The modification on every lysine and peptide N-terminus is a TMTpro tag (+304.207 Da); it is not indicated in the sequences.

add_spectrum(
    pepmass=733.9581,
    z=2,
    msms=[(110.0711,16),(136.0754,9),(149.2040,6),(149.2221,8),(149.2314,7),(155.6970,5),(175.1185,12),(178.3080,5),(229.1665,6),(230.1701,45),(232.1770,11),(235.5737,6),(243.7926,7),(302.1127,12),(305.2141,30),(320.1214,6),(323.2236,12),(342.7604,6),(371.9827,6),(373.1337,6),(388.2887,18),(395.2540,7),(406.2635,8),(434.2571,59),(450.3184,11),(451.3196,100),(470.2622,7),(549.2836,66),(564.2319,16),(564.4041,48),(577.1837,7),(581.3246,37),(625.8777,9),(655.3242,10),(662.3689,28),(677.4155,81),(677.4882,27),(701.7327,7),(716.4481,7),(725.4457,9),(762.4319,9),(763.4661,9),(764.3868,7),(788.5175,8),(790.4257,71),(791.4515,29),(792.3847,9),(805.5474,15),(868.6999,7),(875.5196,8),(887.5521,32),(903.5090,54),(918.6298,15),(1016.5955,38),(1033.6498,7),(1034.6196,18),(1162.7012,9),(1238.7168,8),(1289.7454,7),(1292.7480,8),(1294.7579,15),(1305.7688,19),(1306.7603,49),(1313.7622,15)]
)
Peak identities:
ion	m/z
intact tag	305.2141
a1	406.2635
b1	434.2571
y1	451.3196
int. DLQI	470.2622
b2	549.2836
y2	564.4041
b3	662.3689
y3	677.4882
precursor-NH3++	725.4457
a4	762.4319
y4-NH3	788.5175
b4	790.4257
y4	805.5474
a5	875.5196
b5	903.5090
y5	918.6298
b6	1016.5955
y6	1033.6498
Top candidate: EDLQILK [75%]; alternatively EDIQLLK [25%]
Mass alone cannot separate the I and L versions.

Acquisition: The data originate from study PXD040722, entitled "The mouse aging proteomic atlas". The sample material stems from Mus musculus. Proteins were subjected to digestion with trypsin. The experiment used Orbitrap Fusion Lumos as its mass spectrometer.